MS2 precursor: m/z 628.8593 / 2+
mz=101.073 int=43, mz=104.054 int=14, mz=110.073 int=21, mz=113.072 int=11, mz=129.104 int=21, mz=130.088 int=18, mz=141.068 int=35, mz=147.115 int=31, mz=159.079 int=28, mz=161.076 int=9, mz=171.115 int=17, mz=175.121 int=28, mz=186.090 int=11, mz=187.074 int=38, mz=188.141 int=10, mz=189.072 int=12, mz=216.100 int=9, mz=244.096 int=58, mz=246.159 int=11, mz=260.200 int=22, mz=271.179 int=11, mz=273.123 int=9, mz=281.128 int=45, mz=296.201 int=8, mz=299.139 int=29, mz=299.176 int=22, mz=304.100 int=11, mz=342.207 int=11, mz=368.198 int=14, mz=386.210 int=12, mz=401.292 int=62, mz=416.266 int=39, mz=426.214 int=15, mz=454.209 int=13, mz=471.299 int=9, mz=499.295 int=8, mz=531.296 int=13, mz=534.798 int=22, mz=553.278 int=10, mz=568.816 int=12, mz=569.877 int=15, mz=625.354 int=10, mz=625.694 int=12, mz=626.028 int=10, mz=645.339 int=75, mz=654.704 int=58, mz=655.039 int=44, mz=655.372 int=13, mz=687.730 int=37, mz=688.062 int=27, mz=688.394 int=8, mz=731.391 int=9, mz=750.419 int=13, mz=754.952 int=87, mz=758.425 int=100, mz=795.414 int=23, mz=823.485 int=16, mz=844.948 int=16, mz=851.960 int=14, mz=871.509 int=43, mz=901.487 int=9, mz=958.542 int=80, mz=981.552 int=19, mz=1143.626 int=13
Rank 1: LGQSLINDGIAR
Est. probability: 0.99
Modified residues: none
Formula: C53H93N17O18
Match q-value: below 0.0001
Protein: Cysteine synthase family protein (KIJ07_00790, A0ABS7V0S6)
Position in protein: 45-56
Measured neutral mass: 1255.704 Da
Fragment matches: 758.43 y7+; 958.54 y9+; 645.34 y6+; 871.51 y8+; 101.07 imm(Q); 416.27 y4+; 175.12 y1+; 534.80 y10-H2O++; 299.18 b3+; 171.12 b2+; 368.20 b4-H2O+; 1143.63 y11+; 531.30 y5+; 386.21 b4+; 246.16 y2+; 271.18 a3+; 471.30 a5+; 273.12 internal GQS; 499.30 b5+

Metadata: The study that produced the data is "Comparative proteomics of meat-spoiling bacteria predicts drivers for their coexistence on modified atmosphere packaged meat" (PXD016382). Experimental condition: material: bacterial cells; medium: meat simulation medium; time: exponential growth phase. Proteins were subjected to digestion with trypsin. The instrument in this experiment was Q Exactive HF-X; ions were fragmented by HCD.